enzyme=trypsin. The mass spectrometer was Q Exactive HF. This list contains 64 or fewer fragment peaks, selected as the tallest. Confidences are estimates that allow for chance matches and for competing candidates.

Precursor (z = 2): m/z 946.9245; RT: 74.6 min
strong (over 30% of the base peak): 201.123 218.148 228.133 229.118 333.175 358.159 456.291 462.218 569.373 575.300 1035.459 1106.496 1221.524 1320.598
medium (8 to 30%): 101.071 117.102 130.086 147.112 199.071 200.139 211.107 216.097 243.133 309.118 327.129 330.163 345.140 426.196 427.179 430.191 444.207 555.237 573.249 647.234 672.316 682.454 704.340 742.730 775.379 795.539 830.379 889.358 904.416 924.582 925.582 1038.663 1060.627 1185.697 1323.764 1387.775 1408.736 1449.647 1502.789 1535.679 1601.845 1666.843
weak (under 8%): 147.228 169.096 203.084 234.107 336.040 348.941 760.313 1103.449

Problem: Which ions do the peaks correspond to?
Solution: 101.071 = imm Q; 130.086 = y1-NH3; 147.112 = y1; 200.139 = y2-H2O; 201.123 = a2; 203.084 = internal-AM; 211.107 = b2-H2O; 216.097 = internal-SQ; 218.148 = y2; 228.133 = internal-QV; 229.118 = b2; 243.133 = internal-LE; 327.129 = internal-ESQ-H2O; 330.163 = a3; 333.175 = y3; 345.140 = internal-ESQ; 358.159 = b3; 427.179 = b4-H2O; 430.191 = internal-SQVD; 444.207 = y4-H2O; 462.218 = y4; 555.237 = b5-H2O; 573.249 = b5; 575.300 = y5; 672.316 = b6; 704.340 = y6; 775.379 = y7; 904.416 = y8; 1035.459 = y9; 1106.496 = y10; 1221.524 = y11; 1320.598 = y12; 1535.679 = y14

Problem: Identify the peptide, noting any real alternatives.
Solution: DLESQVDAMEAELEN(deam)AK
Certainty: 0.99

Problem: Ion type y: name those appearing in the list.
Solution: y1, y2, y3, y4, y5, y6, y7, y8, y9, y10, y11, y12 and y14.